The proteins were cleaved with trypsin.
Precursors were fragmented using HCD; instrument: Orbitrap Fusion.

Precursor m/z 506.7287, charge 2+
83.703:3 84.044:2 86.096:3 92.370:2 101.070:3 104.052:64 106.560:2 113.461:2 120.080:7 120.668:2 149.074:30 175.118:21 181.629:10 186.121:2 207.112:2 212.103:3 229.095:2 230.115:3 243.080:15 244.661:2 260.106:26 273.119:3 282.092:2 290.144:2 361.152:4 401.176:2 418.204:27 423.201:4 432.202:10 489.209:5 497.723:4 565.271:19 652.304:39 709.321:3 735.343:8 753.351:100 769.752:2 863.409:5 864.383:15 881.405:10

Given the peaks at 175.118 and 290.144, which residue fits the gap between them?
Gap: 115.026 | Match: aspartate (D) | Residue mass: 115.027

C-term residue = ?
R (arginine).

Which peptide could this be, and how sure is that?
MQTSFGADR (confident)

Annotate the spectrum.
Imm-Q-NH3 (84.044), Imm-Q (101.070), Imm-M (104.052), Imm-F (120.080), y1 (175.118), internal-QT-H2O (212.103), internal-QT (230.115), b2-NH3 (243.080), b2 (260.106), y2-NH3 (273.119), y2 (290.144), b3 (361.152), y4-NH3 (401.176), y4 (418.204), y8-H2O 2+ (432.202), precursor-H2O 2+ (497.723), y5 (565.271), y6 (652.304), y7-H2O (735.343), y7 (753.351), y8-NH3 (864.383), y8 (881.405)

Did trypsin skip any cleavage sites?
No.

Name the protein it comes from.
Ribonuclease TUDOR 1 (TSN1, Q8VZG7), residues 682 to 690 (shared; other genes: 2).

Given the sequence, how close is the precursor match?
The calculated m/z equals 506.7295; accordingly, the error equals -1.5 ppm.

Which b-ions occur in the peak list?
b2 and b3.